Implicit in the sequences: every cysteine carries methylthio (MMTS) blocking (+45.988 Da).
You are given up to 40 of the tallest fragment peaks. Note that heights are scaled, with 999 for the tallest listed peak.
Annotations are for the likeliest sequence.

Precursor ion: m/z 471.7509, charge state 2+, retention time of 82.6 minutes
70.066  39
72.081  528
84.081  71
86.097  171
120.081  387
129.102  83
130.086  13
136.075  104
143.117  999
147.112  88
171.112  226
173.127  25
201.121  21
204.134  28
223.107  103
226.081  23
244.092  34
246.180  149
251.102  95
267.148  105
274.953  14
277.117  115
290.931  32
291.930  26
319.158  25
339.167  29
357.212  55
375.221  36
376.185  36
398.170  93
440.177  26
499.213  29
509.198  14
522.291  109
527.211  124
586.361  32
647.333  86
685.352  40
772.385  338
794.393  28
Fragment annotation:
  147.112 y1
  246.180 y2
  375.221 y3
  522.291 y4
  685.352 y5
  772.385 y6
  171.112 b2
  129.102 y1-18
  130.086 y1-17
  357.212 y3-18
  143.117 a2
  223.107 int. SY-28
  251.102 int. SY
  277.117 int. FE
  376.185 int. FEV
  398.170 int. SYF
  440.177 int. YFE
  527.211 int. SYFE
  72.081 immonium V
  84.081 immonium K-17
  120.081 immonium F
  136.075 immonium Y
Plausible peptides:
#1 AVSYFEVK | 99%
Formula: C45H67N9O13 | Bond coverage: 6 of 7 | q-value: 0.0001 | Observed mass: 941.487 Da

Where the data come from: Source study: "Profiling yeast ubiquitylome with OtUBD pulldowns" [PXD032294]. The origin of the sample is Saccharomyces cerevisiae. The sample: material: whole cell lysate, affinity pulldown eluate; medium: YPD; time: mid-exponential phase. The peptides come from proteins digested with trypsin. Acquisition instrument: Q Exactive.